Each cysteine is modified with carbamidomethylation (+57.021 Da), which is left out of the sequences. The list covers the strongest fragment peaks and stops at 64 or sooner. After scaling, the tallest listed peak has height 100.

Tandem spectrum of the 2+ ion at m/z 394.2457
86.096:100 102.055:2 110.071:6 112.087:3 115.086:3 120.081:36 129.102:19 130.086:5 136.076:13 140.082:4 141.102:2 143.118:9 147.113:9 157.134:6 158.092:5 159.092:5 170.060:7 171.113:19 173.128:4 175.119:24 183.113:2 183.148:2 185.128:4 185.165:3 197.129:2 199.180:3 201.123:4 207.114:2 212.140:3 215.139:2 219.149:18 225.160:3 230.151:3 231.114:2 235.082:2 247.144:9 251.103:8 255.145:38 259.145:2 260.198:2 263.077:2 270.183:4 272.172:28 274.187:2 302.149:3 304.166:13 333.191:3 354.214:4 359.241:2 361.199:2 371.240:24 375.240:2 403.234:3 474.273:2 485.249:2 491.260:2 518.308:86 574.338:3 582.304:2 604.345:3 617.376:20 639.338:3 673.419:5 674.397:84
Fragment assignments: 86.096 [Imm-L/I] | 112.087 [Imm-R-NH3] | 120.081 [Imm-F] | 143.118 [a2] | 158.092 [y1-NH3] | 171.113 [b2] | 175.119 [y1] | 197.129 [int(VP)] | 219.149 [int(VF-CO)] | 247.144 [int(VF)] | 255.145 [y2-NH3] | 270.183 [b3] | 272.172 [y2] | 304.166 [int(GVF)] | 354.214 [y3-NH3] | 371.240 [y3] | 403.234 [int(GVFV)] | 518.308 [y4] | 617.376 [y5] | 674.397 [y6]
Leading candidate: LGVFVPR (0.99)
Intensity explained: 76% | Bond coverage: 6 of 6 | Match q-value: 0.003 | Observed mass: 786.477 Da | Order taken from the database: none

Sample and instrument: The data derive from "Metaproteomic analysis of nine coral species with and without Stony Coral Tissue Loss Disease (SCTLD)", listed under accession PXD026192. Digestion was done with trypsin. Instrument for these spectra: Orbitrap Fusion Lumos.